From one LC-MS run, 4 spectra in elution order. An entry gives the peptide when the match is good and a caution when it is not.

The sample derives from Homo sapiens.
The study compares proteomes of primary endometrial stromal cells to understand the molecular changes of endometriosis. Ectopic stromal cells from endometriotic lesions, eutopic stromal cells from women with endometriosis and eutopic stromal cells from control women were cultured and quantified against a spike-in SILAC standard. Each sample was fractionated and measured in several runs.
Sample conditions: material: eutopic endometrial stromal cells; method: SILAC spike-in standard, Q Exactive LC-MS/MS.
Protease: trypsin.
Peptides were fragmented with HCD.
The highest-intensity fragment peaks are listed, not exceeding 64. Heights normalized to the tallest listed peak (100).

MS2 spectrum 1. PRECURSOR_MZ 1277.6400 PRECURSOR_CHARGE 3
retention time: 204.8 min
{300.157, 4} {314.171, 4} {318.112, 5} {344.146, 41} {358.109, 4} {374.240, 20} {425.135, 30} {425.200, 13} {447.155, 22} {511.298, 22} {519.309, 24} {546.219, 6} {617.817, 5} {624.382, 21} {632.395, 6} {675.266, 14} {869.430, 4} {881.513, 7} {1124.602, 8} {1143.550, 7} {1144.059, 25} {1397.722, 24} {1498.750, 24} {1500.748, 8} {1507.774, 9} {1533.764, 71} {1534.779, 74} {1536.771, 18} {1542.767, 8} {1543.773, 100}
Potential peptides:
- DDIQKM(+15.99)NPPKFSKVEDMAELTC(+57.02)LNEASVLHNLK [0.80]
- DDIQKMNPPKFSKVEDM(+15.99)AELTC(+57.02)LNEASVLHNLK [0.10]
Fragment ions under the best match: {"314.171": "AEL internal", "318.112": "DMA internal", "344.146": "b3", "374.240": "y3", "447.155": "EDMA internal", "511.298": "y4", "624.382": "y5", "881.513": "y8", "1124.602": "y10", "1143.550": "y20++", "1397.722": "y12", "1498.750": "y13", "1533.764": "y27-H2O++", "1542.767": "y27++"}

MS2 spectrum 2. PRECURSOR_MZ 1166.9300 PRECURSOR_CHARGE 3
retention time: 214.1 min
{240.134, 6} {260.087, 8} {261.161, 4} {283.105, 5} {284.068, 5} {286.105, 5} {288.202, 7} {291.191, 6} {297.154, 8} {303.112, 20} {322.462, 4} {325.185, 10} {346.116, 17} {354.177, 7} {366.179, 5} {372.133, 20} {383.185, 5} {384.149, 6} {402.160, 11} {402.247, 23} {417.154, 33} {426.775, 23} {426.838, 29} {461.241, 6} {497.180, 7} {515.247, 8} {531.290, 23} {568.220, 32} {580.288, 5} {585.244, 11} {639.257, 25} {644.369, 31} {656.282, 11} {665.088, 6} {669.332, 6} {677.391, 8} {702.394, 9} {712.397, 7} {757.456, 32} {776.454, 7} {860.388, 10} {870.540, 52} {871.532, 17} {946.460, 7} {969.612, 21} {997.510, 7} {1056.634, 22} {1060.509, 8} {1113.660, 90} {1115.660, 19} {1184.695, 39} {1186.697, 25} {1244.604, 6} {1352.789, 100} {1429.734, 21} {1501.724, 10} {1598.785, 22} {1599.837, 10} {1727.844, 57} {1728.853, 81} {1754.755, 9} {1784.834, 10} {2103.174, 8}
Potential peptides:
- DVLFLKDC(+57.02)VGPEVEKAC(+57.02)AN(+0.98)PAAGSVILLENLR [0.65]
- DVLFLKDC(+57.02)VGPEVEKAC(+57.02)ANPAAGSVILLENLR picked at isotope +1 [0.20]
From protein: Phosphoglycerate kinase 1 (PGK1, P00558)
Fragment ions under the best match: {"240.134": "PAA internal", "261.161": "LF internal", "288.202": "y2", "297.154": "PAAG internal", "303.112": "AC(+57.02)A internal", "402.247": "y3", "426.775": "y7-H2O++", "531.290": "y4", "644.369": "y5", "757.456": "y6", "870.540": "y7", "969.612": "y8", "1056.634": "y9", "1113.660": "y10", "1184.695": "y11", "1352.789": "y13"}

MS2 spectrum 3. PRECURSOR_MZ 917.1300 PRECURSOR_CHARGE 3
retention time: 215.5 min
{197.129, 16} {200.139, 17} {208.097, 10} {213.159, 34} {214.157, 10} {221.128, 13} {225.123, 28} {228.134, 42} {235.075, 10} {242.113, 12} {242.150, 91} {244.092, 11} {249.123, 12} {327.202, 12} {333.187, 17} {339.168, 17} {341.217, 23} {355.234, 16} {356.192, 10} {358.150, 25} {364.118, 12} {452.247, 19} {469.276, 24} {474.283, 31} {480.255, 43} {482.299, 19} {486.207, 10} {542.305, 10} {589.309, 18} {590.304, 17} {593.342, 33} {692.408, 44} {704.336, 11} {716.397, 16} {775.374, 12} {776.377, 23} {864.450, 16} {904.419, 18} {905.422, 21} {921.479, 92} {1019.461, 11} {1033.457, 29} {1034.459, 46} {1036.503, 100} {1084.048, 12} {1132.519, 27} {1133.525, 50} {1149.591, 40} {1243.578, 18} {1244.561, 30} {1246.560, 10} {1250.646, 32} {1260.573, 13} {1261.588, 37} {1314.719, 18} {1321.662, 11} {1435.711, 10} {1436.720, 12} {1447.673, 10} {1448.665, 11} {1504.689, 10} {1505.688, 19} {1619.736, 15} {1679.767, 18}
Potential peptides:
- LQLNIVEMKDENATLDGGDVLFTGR picked at isotope +1 [0.60]
- LQLNIVEMKDEN(+0.98)ATLDGGDVLFTGR [0.25]
From protein: N(G),N(G)-dimethylarginine dimethylaminohydrolase 1 (DDAH1, O94760)
Fragment ions under the best match: {"200.139": "LN-CO internal", "213.159": "IV internal", "214.157": "a2", "221.128": "FT-CO internal", "225.123": "b2-NH3", "228.134": "LN internal", "242.150": "b2", "244.092": "EN internal", "249.123": "FT internal", "327.202": "NIV internal", "333.187": "y3", "341.217": "LNI internal", "355.234": "b3", "356.192": "QLN internal", "452.247": "b4-NH3", "469.276": "b4", "480.255": "y4", "593.342": "y5", "692.408": "y6", "864.450": "y8", "921.479": "y9", "1019.461": "y10-NH3", "1036.503": "y10", "1149.591": "y11", "1250.646": "y12", "1321.662": "y13", "1435.711": "y14", "1436.720": "y14 13C", "1679.767": "y16"}

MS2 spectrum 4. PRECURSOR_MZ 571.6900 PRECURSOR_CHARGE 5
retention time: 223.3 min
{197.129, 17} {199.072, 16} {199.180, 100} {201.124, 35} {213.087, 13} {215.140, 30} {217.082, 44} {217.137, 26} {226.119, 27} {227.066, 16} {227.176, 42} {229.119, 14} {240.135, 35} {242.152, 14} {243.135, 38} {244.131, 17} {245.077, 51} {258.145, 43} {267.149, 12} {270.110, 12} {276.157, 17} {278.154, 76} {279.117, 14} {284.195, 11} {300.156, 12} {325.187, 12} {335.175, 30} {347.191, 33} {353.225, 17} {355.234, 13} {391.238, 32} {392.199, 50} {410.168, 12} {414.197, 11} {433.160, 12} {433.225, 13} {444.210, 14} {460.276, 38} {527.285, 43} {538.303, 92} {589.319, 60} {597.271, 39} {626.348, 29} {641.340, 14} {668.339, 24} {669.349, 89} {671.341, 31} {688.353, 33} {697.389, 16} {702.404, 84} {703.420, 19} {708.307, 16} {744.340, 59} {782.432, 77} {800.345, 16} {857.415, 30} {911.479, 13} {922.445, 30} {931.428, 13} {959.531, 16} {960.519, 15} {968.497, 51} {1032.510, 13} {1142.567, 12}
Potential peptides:
- (+43.01)-GFARGLDPERIIGATDSSGELMFLMK [0.90]
PTMs: carbamylation on the N-terminus; From protein: Chromobox protein homolog 3 (CBX3, Q13185); Stretches of unproven order: G1-P8, E9-R10, I11-S18, M25-K26
Fragment ions: {"229.119": "b4-H2O++", "242.152": "IGA internal", "278.154": "y2", "284.195": "IIG internal", "300.156": "GEL internal", "335.175": "y5++", "355.234": "IIGA internal", "391.238": "y3", "392.199": "LMF internal", "538.303": "y4", "669.349": "y5", "782.432": "y6", "857.415": "b8", "911.479": "y7", "968.497": "y8", "1142.567": "b10"}